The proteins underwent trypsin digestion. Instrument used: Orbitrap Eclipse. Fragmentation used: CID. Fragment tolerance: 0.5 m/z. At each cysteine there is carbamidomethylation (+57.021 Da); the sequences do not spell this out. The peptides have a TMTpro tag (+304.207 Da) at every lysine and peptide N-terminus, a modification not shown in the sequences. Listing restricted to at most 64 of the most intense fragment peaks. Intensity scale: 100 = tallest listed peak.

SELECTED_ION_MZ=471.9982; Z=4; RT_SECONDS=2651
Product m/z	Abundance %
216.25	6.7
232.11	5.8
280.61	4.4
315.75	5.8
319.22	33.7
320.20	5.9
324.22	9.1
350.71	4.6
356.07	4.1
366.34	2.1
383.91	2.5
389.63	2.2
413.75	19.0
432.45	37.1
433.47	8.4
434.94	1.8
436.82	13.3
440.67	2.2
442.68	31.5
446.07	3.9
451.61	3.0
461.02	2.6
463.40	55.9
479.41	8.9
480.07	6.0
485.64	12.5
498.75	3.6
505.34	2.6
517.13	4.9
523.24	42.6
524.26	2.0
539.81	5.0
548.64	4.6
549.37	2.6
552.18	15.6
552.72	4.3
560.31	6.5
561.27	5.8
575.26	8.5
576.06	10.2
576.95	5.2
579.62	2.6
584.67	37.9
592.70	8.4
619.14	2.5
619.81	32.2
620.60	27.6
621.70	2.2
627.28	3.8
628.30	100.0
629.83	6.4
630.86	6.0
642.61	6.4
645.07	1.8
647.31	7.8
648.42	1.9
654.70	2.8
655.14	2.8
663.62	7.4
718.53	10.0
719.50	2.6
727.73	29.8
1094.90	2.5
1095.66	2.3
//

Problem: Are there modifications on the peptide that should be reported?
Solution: Nope.

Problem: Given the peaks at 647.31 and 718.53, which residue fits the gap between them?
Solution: Spacing 71.22 -> alanine (A), residue mass 71.04.

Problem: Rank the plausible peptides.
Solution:
#1 HHMALDSAASQLSGR 0.99

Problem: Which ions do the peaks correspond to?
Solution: 523.24 = b12^3 | 584.67 = b8^2 | 432.45 = y4 | 319.22 = y3 | 619.81 = b9^2 | 442.68 = b10^3 | 727.73 = b11^2 | 413.75 = b9^3 | 552.18 = b13^3 | 436.82 = b10-H2O^3 | 485.64 = b11^3 | 718.53 = y7 | 324.22 = y6^2 | 575.26 = b8-H2O^2 | 433.47 = y4 M+1 | 647.31 = y6 | 663.62 = b10^2 | 560.31 = y5 | 232.11 = y2 | 719.50 = y7 M+1 | 648.42 = y6 M+1